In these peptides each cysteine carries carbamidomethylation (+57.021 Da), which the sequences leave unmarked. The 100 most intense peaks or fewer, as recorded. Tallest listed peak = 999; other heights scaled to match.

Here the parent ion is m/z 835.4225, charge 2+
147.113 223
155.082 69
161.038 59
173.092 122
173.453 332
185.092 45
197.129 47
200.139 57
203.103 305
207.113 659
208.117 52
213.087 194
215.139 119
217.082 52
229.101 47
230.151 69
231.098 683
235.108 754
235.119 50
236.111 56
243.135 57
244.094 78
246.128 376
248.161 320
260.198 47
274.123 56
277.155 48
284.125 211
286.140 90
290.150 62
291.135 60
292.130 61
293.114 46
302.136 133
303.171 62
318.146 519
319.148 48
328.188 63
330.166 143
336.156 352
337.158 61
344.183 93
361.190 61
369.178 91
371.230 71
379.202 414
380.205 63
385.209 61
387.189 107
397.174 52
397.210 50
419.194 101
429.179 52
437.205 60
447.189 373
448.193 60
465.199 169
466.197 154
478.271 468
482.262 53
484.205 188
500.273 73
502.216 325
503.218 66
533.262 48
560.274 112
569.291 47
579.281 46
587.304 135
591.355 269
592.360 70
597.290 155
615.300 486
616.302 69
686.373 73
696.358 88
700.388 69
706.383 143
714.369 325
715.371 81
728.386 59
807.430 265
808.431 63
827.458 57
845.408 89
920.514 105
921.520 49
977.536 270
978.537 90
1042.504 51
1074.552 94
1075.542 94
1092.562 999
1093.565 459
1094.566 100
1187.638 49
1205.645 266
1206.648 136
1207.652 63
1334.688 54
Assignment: YATEIN(deam)GLTDIVMTK - 0.99
PTMs: deamidation on N6
Mass error: +1.4 ppm
Matched intensity: 71%
Bond coverage: 13 of 14
Protein's organism: Fusobacterium nucleatum
Precursor neutral mass: 1668.830 Da
Order taken from the database: Y1-A2
Annotated peaks:
y1 147.113
int AT-H2O 155.082
int AT 173.092
int LT-H2O 197.129
int TE-CO 203.103
a2 207.113
a2 iso1 208.117
int TE-H2O 213.087
int LT 215.139
int TD 217.082
y2-H2O 230.151
int TE 231.098
b2 235.108
b2 iso1 236.111
int EI 243.135
y2 248.161
int ATE-H2O 284.125
int IN(deam)G 286.140
int ATE 302.136
b3-H2O 318.146
b3-H2O iso1 319.148
int DIV 328.188
int LTD 330.166
b3 336.156
b3 iso1 337.158
int TEI 344.183
y3-H2O 361.190
y3 379.202
y3 iso1 380.205
int N(deam)GLT 387.189
a4 437.205
b4-H2O 447.189
b4-H2O iso1 448.193
b4 465.199
y4 478.271
b5-H2O 560.274
y5 591.355
y5 iso1 592.360
y6 706.383
y7 807.430
y7 iso1 808.431
b8-H2O 845.408
y8 920.514
y8 iso1 921.520
y9 977.536
y9 iso1 978.537
y10-H2O 1074.552
y10-NH3 1075.542
y10 1092.562
y10 iso1 1093.565
y10 iso2 1094.566
y11-H2O 1187.638
y11 1205.645
y11 iso1 1206.648
y11 iso2 1207.652
y12 1334.688

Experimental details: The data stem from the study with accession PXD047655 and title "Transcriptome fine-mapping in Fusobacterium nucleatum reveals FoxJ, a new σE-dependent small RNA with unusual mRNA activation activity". The sample was taken from Fusobacterium nucleatum subsp. nucleatum ATCC 23726. Sample details: strain: ATCC 23726; material: cells; genome: NZ_CP028109.1. Digestion of the proteins employed trypsin. Which instrument and fragmentation? Orbitrap Fusion and HCD.